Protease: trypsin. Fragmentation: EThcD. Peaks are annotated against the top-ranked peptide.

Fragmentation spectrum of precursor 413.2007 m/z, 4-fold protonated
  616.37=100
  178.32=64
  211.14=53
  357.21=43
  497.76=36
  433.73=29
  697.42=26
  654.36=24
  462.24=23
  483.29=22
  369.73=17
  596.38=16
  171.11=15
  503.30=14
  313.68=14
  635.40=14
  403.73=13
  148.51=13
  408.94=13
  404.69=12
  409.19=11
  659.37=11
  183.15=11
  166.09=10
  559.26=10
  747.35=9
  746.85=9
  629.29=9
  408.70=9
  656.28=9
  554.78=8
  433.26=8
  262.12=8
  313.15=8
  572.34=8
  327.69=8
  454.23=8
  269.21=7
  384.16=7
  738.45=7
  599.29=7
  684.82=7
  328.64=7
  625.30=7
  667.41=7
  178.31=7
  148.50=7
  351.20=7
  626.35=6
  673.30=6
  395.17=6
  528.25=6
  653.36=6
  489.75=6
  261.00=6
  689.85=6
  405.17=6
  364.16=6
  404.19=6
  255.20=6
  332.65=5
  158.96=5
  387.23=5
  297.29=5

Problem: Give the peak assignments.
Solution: {"y6++": 327.69, "b6++": 328.64, "b7++": 364.16, "b8-NH3++": 384.16, "b4+": 395.17, "parent-H2O++++": 408.70, "parent-NH3++++": 408.94, "parent-NH3++++ M+1": 409.19, "y8++": 433.73, "z4+": 454.23, "y9++": 462.24, "z10++": 489.75, "y10++": 497.76, "y11++": 554.78, "c5+": 559.26, "c12++": 599.29, "y6+": 654.36, "b6+": 656.28, "c6+": 673.30, "z13++": 684.82, "c15++": 746.85, "c15++ M+1": 747.35}

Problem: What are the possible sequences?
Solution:
1. HAGEFNAGPDIAASHR: 99%

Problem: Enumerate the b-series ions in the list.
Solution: b4, b6 and b7.

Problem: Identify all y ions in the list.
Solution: y6, y8, y9, y10 and y11.

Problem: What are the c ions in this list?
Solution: c5, c6, c12 and c15.

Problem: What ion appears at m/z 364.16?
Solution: The ion b7++ accounts for m/z 364.16: the first 7 residues (HAGEFNA), charge 2+.